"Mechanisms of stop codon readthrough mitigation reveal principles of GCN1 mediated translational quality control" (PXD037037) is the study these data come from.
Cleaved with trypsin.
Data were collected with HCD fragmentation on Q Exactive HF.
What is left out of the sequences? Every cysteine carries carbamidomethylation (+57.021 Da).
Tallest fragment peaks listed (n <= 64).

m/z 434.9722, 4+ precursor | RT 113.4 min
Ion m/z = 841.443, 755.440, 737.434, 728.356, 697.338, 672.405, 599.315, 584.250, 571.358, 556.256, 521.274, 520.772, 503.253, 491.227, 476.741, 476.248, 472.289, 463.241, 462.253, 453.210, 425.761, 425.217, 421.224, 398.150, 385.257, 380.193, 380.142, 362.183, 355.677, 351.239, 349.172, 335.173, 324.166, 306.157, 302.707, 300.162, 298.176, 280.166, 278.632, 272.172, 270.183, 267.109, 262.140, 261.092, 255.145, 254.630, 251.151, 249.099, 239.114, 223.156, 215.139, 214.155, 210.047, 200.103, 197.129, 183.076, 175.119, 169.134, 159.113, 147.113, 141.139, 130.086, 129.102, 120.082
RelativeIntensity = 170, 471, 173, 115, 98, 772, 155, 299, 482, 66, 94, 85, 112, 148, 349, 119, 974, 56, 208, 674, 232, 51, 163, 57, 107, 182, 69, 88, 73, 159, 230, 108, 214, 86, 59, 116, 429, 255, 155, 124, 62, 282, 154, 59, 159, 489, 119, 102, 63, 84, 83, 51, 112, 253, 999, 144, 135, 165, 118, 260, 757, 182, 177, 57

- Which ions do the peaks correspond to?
  y1-H2O	129.102
y1-NH3	130.086
y1	147.113
a2	159.113
y2	262.140
y5++	300.162
b3-H2O	306.157
b3	324.166
y3	349.172
y6-H2O++	355.677
int LEH-H2O	362.183
int HEM-H2O	380.142
int LEH	380.193
int HEM	398.150
y7++	421.224
a4	425.217
b4	453.210
y4	462.253
y8-H2O++	476.248
y8-NH3++	476.741
y9++	520.772
y9++ 13C	521.274
a5	556.256
b5	584.250
y5	599.315
b6	697.338
y6	728.356
y7	841.443

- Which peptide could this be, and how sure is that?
    SVHEMLAQLEHISDK [99%]

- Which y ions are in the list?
  y1, y2, y3, y4, y5, y6, y7 and y9.